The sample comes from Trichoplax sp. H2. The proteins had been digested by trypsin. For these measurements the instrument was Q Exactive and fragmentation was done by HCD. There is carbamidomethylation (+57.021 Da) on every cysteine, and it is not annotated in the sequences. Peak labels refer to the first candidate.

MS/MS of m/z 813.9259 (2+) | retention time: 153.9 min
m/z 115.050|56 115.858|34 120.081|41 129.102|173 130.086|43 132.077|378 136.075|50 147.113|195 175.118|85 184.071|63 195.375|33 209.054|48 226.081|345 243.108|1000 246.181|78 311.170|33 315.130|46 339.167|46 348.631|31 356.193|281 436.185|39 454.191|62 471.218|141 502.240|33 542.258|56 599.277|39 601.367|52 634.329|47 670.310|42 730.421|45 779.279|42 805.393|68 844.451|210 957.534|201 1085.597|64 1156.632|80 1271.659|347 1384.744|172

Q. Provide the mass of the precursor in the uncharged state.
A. 1625.837 Da. Working: subtract the proton mass 1.00728 from the m/z, then multiply by 2.

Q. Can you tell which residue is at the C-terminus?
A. The residue is lysine (K).

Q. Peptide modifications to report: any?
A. No, none.

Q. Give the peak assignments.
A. 147.11 = y(1) +K; 246.18 = y(2) +V; 601.37 = y(5) +NQI; 844.45 = y(7) +NE; 957.53 = y(8) +L; 1085.60 = y(9) +Q; 1156.63 = y(10) +A; 1271.66 = y(11) +D; 1384.74 = y(12) +L; 243.11 = b(2) +NQ; 356.19 = b(3) +L; 471.22 = b(4) +D; 542.26 = b(5) +A; 670.31 = b(6) +Q; 129.10 = y(1)-H2O; 130.09 = y(1)-NH3; 226.08 = b(2)-NH3; 339.17 = b(3)-NH3; 454.19 = b(4)-NH3; 315.13 = internal-DAQ

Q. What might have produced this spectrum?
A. NQLDAQLNENQIVK
Match confidence: secure, 99%